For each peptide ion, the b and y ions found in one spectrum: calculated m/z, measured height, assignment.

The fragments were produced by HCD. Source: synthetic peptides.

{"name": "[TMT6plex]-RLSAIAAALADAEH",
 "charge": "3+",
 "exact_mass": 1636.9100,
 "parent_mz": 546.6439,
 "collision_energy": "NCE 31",
 "masses": [156.077, 641.888, 492.314, 548.856, 741.927, 677.406, 456.795, 584.374, 421.276, 356.156, 542.221, 285.119, 385.758, 471.183, 655.305, 983.620, 329.216, 726.342, 797.379, 770.509, 841.546, 868.416, 912.583, 293.697, 328.156, 657.424],
 "heights": [1000, 790, 500, 350, 350, 260, 220, 160, 150, 130, 110, 90, 90, 60, 60, 50, 40, 40, 30, 20, 20, 20, 20, 10, 10, 10],
 "label": ["y1", "b11++", "b8++", "b9++", "b13++", "b12++", "b7++", "b10++", "b6++", "y3", "y5", "y2", "b5++", "y4", "y6", "b8", "b4++", "y7", "y8", "b5", "b6", "y9", "b7", "b3++", "y6++", "b4"]}

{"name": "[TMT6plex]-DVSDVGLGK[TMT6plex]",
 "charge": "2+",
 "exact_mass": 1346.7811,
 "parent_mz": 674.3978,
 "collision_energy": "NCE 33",
 "masses": [646.325, 702.471, 345.197, 603.403, 433.297, 444.266, 904.530, 745.393, 376.276, 915.498, 1003.599, 531.298, 802.414, 546.381, 817.498, 972.520],
 "heights": [1000, 710, 480, 460, 350, 300, 250, 240, 150, 130, 130, 120, 120, 110, 80, 50],
 "label": ["b4", "y5", "b1", "y4", "y2", "b2", "y7", "b5", "y1", "b7", "y8", "b3", "b6", "y3", "y6", "b8"]}

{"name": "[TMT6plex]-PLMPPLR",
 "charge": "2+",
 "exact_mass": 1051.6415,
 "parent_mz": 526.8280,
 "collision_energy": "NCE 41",
 "masses": [571.348, 175.119, 440.307, 482.309, 613.349, 726.433, 385.256, 668.400, 327.223, 288.203],
 "heights": [1000, 750, 720, 420, 100, 70, 50, 40, 30, 20],
 "label": ["b3", "y1", "b2", "y4", "y5", "y6", "y3", "b4", "b1", "y2"]}

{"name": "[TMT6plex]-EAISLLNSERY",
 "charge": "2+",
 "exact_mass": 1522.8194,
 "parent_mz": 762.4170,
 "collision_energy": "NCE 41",
 "masses": [630.366, 359.213, 430.250, 743.450, 543.334, 338.182, 1165.621, 856.534, 981.500, 554.257, 1094.584, 781.384, 970.577, 467.225, 668.300, 671.880, 1186.652, 894.468, 182.081, 391.196, 1057.609],
 "heights": [1000, 790, 790, 580, 540, 320, 230, 220, 180, 100, 100, 80, 80, 70, 70, 70, 70, 60, 50, 50, 20],
 "label": ["b4", "b1", "b2", "b5", "b3", "y2", "y10", "b6", "y8", "y4", "y9", "y6", "b7", "y3", "y5", "b10++", "b9", "y7", "y1", "y6++", "b8"]}

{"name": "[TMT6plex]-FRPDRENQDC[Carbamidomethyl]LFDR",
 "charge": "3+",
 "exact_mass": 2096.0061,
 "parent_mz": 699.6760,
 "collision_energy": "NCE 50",
 "masses": [175.119, 377.239, 710.329, 373.213, 437.214, 745.419, 550.298, 290.146, 572.807, 694.349, 267.173, 533.340, 630.393, 825.356, 953.415, 1067.458, 1196.500, 515.785, 636.836, 219.111],
 "heights": [1000, 170, 150, 140, 110, 110, 90, 70, 60, 60, 30, 30, 30, 30, 30, 30, 30, 20, 20, 10],
 "label": ["y1", "b1", "y5", "b4++", "y3", "b4", "y4", "y2", "b7++", "b9++", "b2++", "b2", "b3", "y6", "y7", "y8", "y9", "b6++", "b8++", "y3++"]}

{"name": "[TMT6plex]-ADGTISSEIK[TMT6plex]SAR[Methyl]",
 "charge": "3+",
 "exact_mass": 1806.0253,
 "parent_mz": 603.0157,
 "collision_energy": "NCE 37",
 "masses": [189.135, 696.406, 416.234, 574.303, 774.438, 409.276, 687.387, 753.920, 809.956, 301.207, 990.494, 730.922, 1120.652, 560.830, 347.204, 617.372, 473.256, 473.798, 861.452, 667.896, 704.462, 1033.620, 260.172, 352.734, 517.314, 1233.736, 1334.784],
 "heights": [1000, 870, 790, 700, 480, 450, 370, 320, 300, 280, 230, 220, 210, 180, 140, 130, 100, 90, 90, 80, 80, 80, 70, 70, 70, 60, 30],
 "label": ["y1", "y11++", "b2", "b4", "b11++", "y5++", "b5", "y12++", "b12++", "b1", "b8", "b10++", "y8", "y8++", "y3", "y9++", "b3", "y6++", "b7", "y10++", "y4", "y7", "y2", "y4++", "y7++", "y9", "y10"]}

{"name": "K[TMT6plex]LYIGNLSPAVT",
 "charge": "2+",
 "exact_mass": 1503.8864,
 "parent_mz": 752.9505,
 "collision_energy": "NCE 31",
 "masses": [1118.677, 1031.645, 918.561, 387.224, 747.497, 516.326, 634.413, 804.518, 219.134, 459.784, 471.349, 693.421, 559.842, 608.369, 643.887, 474.256, 1286.767],
 "heights": [1000, 430, 370, 360, 260, 220, 220, 110, 100, 90, 90, 90, 80, 80, 70, 50, 50],
 "label": ["b8", "b7", "b6", "y4", "b4", "b7++", "b3", "b5", "y2", "b6++", "b2", "b11++", "b8++", "b9++", "b10++", "y5", "b10"]}

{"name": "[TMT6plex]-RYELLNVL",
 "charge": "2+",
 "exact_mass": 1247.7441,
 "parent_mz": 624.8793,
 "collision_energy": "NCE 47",
 "masses": [678.377, 396.234, 791.461, 509.798, 386.271, 452.776, 1018.588, 132.102, 904.545, 231.170, 549.335],
 "heights": [1000, 636, 575, 485, 455, 455, 333, 212, 212, 151, 91],
 "label": ["b3", "b4++", "b4", "b6++", "b1", "b5++", "b6", "y1", "b5", "y2", "b2"]}

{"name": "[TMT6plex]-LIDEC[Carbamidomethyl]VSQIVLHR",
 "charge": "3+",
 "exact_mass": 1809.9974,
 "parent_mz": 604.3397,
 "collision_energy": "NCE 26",
 "masses": [852.505, 524.330, 860.439, 637.414, 425.262, 700.408, 765.473, 426.756, 959.507, 312.178, 571.365, 175.119, 1174.598, 1046.539, 951.573, 476.290, 319.211, 456.338, 818.950, 383.240, 556.306, 620.827, 262.669, 343.254, 1287.682, 1499.834, 734.882, 1111.604, 1386.750],
 "heights": [1000, 900, 870, 710, 480, 460, 440, 430, 410, 280, 230, 210, 210, 140, 130, 110, 100, 100, 100, 90, 90, 90, 50, 30, 30, 20, 10, 10, 10],
 "label": ["y7", "y4", "b5", "y5", "y3", "b4", "y6", "y7++", "b6", "y2", "b3", "y1", "b8", "b7", "y8", "y8++", "y5++", "b2", "b12++", "y6++", "y9++", "y10++", "y4++", "b1", "b9", "b11", "y12++", "y9", "b10"]}

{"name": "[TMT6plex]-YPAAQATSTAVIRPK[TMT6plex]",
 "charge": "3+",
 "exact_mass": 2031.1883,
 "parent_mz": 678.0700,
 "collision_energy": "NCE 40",
 "masses": [473.328, 393.234, 820.488, 1201.747, 376.276, 1272.784, 1100.699, 632.361, 561.323, 736.443, 760.419, 1013.667, 831.456, 912.619, 771.962, 1400.842, 742.514, 601.377, 700.925, 1471.879, 636.896, 841.582, 1542.917, 490.286, 550.853, 932.504, 456.813, 507.337, 237.168, 371.760, 421.295],
 "heights": [1000, 912, 648, 417, 406, 396, 363, 352, 341, 242, 231, 176, 154, 154, 143, 143, 132, 121, 121, 99, 88, 88, 77, 66, 66, 66, 33, 33, 22, 22, 22],
 "label": ["y2", "b1", "y14++", "y9", "y1", "y10", "y8", "b4", "b3", "y12++", "b5", "y7", "b6", "y6", "y13++", "y11", "y4", "y9++", "y11++", "y12", "y10++", "y5", "y13", "b2", "y8++", "b7", "y6++", "y7++", "y2++", "y4++", "y5++"]}

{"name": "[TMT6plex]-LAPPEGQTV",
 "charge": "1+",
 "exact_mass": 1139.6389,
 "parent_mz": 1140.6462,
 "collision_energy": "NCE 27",
 "masses": [727.362, 414.291, 798.399, 737.440, 343.254, 922.520, 511.344, 1023.567, 630.309, 794.461],
 "heights": [1000, 350, 160, 110, 80, 80, 60, 50, 40, 30],
 "label": ["y7", "b2", "y8", "b5", "b1", "b7", "b3", "b8", "y6", "b6"]}

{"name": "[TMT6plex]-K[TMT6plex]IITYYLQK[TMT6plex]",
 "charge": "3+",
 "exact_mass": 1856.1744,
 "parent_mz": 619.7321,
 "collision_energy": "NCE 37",
 "masses": [457.826, 539.357, 407.302, 504.334, 620.889, 350.760, 617.418, 376.276, 780.482, 294.218, 677.431, 1044.593, 587.428, 943.545, 700.512, 813.596, 914.644, 1077.707, 1240.771, 741.460, 1157.677, 1270.761, 1353.855, 309.213, 252.671, 390.744],
 "heights": [1000, 850, 790, 790, 700, 680, 630, 620, 330, 320, 210, 200, 160, 150, 90, 90, 90, 80, 70, 60, 60, 40, 40, 30, 20, 10],
 "label": ["b4++", "b5++", "b3++", "y2", "b6++", "b2++", "y3", "y1", "y4", "b1++", "b7++", "y6", "b1", "y5", "b2", "b3", "b4", "b5", "b6", "b8++", "y7", "y8", "b7", "y3++", "y2++", "y4++"]}

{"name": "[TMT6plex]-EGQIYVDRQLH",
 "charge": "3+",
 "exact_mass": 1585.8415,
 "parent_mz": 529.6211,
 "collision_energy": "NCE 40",
 "masses": [544.293, 156.077, 657.377, 416.234, 595.822, 767.416, 668.347, 359.213, 659.851, 930.479, 553.320, 820.440, 269.161, 277.164, 1034.536, 716.393, 919.509, 397.219],
 "heights": [1000, 640, 310, 240, 230, 190, 140, 130, 130, 130, 90, 90, 50, 50, 50, 20, 20, 10],
 "label": ["b3", "y1", "b4", "b2", "b8++", "y6", "y5", "b1", "b9++", "y7", "y4", "b5", "y2", "y4++", "b7", "b10++", "b6", "y3"]}